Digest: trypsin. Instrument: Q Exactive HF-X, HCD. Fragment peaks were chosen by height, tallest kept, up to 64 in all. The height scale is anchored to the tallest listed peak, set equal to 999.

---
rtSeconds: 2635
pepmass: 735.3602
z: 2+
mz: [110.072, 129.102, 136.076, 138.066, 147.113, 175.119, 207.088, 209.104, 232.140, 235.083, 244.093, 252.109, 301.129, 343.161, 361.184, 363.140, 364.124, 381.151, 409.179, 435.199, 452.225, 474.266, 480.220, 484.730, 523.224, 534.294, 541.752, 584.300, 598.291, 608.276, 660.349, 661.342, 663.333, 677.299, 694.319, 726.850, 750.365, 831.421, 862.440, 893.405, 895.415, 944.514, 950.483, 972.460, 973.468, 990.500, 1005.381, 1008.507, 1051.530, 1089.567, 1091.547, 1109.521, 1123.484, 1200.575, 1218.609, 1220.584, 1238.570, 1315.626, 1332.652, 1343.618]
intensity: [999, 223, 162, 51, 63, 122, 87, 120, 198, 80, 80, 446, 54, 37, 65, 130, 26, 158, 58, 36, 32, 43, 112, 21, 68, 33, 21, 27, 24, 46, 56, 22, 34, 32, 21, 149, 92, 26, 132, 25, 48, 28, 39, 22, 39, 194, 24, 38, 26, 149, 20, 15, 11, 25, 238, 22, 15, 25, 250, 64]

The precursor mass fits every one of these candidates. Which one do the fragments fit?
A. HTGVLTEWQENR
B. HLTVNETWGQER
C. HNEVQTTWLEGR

Chosen: C (HNEVQTTWLEGR).

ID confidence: confident
Fragment ions: 175.119: y1 | 232.140: y2 | 361.184: y3 | 474.266: y4 | 660.349: y5 | 862.440: y7 | 990.500: y8 | 1089.567: y9 | 1218.609: y10 | 1332.652: y11 | 252.109: b2 | 381.151: b3 | 480.220: b4 | 608.276: b5 | 1238.570: b10 | 973.468: y8-17 | 1315.626: y11-17 | 235.083: b2-17 | 363.140: b3-18 | 364.124: b3-17 | 452.225: a4 | 726.850: parent-17(2+) | 244.093: int. NE | 343.161: int. NEV | 110.072: imm(H)